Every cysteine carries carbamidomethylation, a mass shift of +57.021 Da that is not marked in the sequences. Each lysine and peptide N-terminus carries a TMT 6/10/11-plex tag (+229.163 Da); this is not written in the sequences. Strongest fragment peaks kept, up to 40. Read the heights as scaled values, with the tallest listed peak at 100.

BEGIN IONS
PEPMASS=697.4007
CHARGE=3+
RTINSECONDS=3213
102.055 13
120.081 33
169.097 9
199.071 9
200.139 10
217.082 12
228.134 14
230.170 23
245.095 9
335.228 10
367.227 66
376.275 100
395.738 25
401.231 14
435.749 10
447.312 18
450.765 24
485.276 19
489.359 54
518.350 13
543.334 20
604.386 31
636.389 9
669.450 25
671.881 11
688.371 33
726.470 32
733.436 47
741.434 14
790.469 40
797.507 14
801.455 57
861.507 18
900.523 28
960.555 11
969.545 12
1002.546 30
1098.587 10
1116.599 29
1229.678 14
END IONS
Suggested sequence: IDTELVSELAGPM[+15.9949]LK
ID confidence: 99%
Other possibilities: none
Chemical formula: C87[13C]8H162N18[15N]2O29S; Calculated mass: 2089.1746 Da; Error: +2.7 ppm; Bond coverage: 10 of 14; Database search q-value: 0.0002; Measured neutral mass: 2089.180 Da; Residues the ladder does not order: I1-E4, S7-E8
Assigned peaks:
376.28 y1
489.36 y2
636.39 y3
367.23 y4²⁺
790.47 y5
395.74 y5²⁺
861.51 y6
688.37 b4
801.46 b5
900.52 b6
1116.60 b8
1229.68 b9
669.45 y4-CH4SO
335.23 y4-CH4SO²⁺
726.47 y5-CH4SO
797.51 y6-CH4SO
969.55 b7-H2O
1098.59 b8-H2O
199.07 int DT-H2O
217.08 int DT
245.10 int PM[+15.9949]
102.06 imm E
230.17 intact tag

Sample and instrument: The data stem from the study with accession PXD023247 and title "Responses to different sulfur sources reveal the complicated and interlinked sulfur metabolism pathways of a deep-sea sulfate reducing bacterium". The sample material stems from Oceanidesulfovibrio marinus. Protein cleavage by trypsin. Data were collected with HCD fragmentation on Q Exactive Plus.